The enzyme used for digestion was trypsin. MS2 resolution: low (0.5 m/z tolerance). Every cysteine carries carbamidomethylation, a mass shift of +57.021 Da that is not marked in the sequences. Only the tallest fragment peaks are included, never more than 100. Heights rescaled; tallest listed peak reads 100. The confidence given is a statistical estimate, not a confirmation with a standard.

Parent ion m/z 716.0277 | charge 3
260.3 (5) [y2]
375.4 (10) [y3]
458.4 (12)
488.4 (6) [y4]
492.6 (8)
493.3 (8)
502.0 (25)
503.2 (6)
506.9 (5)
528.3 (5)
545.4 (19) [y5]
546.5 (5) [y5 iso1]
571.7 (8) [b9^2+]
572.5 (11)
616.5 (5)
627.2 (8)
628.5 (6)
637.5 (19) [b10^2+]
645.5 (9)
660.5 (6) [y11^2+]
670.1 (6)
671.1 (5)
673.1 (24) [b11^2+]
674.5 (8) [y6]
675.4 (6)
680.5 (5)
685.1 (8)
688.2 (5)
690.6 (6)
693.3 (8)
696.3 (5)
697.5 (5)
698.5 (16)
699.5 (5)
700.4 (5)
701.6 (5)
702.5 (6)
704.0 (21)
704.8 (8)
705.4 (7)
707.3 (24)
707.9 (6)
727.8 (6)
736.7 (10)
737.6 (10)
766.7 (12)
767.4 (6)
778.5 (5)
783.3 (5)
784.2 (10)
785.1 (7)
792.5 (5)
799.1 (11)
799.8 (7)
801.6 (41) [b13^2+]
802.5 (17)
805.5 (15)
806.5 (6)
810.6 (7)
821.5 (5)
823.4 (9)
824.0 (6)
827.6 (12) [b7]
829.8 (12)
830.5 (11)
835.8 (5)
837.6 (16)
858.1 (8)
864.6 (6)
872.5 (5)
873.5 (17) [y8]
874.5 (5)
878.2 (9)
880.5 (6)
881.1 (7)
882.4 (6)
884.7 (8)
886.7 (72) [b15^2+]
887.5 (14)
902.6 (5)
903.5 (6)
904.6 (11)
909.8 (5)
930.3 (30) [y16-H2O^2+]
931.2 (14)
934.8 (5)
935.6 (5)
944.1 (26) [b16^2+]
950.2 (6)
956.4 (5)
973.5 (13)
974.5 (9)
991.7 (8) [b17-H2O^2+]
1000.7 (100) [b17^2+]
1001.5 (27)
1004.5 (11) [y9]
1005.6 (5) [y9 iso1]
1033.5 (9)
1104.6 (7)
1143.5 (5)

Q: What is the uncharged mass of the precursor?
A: First m/z − 1.00728, then × 3: 2145.061 Da.

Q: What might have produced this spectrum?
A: LREMSPLWEMAQEGIDIK, confident